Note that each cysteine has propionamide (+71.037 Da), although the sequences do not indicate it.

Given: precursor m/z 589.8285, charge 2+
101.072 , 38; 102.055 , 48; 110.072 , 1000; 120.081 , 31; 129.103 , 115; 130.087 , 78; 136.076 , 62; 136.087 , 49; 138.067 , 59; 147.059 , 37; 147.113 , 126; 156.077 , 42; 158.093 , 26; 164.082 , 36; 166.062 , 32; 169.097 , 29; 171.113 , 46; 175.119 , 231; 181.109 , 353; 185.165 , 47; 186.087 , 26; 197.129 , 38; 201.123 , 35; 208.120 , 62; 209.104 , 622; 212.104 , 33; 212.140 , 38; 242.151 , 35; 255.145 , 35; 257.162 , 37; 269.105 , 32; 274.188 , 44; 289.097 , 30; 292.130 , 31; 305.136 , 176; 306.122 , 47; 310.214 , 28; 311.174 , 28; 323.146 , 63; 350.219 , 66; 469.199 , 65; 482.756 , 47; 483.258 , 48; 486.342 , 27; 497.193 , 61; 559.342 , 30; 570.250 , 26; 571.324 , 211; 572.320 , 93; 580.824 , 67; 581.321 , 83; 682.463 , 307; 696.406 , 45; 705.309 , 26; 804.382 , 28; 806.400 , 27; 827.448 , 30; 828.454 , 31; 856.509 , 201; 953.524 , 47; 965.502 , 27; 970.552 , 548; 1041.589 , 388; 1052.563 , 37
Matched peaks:
- y1 +R, 175.119
- y2 +V, 274.188
- y4 +LV, 486.342
- y6 +PV, 682.463
- y7 +C, 856.509
- y8 +N, 970.552
- y9 +A, 1041.589
- b2 +HA, 209.104
- b3 +N, 323.146
- b4 +C, 497.193
- b7 +PVL, 806.400
- y1-NH3, 158.093
- y2-NH3, 257.162
- y8-NH3, 953.524
- b3-H2O, 305.136
- b3-NH3, 306.122
- a2, 181.109
- a4, 469.199
- parent-H2O(2+), 580.824
- int AN, 186.087
- int PV, 197.129
- int NC, 289.097
- int PVL, 310.214
- imm(H), 110.072
- parent-H2O(2+) 13C, 581.321
Interpretation: HANCPVLVVR
Posterior probability: 99%
Calculated monoisotopic mass: 1177.6390 Da
Observed mass: 1177.642 Da
Residues the ladder does not order: P5-V6

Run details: Digestion: trypsin. These spectra were measured on Q Exactive.